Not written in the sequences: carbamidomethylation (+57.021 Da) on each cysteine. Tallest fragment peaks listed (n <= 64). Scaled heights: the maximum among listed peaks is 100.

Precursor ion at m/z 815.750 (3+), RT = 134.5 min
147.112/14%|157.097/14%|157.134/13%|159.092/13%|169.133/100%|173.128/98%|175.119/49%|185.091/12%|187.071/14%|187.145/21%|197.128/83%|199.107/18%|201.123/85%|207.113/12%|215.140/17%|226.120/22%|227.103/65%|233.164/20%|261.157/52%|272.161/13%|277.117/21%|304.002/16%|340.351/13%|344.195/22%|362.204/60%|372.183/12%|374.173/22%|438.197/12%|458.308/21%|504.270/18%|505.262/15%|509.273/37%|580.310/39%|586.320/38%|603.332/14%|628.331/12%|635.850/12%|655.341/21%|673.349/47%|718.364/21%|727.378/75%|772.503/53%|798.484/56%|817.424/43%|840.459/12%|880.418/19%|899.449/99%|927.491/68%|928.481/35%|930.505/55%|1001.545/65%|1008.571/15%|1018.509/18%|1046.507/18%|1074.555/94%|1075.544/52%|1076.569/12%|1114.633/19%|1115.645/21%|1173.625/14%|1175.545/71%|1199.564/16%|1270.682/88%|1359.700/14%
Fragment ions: 147.112 = y1, 261.157 = y2, 362.204 = y3, 509.273 = y4, 580.310 = y5, 727.378 = y6, 840.459 = y7, 927.491 = y8, 1074.555 = y9, 1173.625 = y10, 1270.682 = y11, 635.850 = y11^2, 372.183 = b3, 586.320 = b5, 673.349 = b6, 899.449 = b8, 1046.507 = b9, 1175.545 = b10, 655.341 = b6-H2O, 344.195 = a3, 374.173 = int(PEF)
Assignment: KQDTISPEFEPVFSLFAFTNK
Certainty: confident
Theoretical neutral mass: 2444.2264 Da | Explained intensity: 41% | Protein: Elongator complex protein 2 (ELP2, Q6IA86) | Protein positions: 643-663 | Organism: Homo sapiens | Order taken from the database: K1-D3, T4-I5, P7-E8

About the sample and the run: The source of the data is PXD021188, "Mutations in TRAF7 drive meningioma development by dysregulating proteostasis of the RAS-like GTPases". The sample is from Homo sapiens. Experimental condition: material: primary meningeal cells; extract: tryptic digest, total proteome. The proteins were cleaved with trypsin. The mass spectrometer used for acquisition was Q Exactive HF.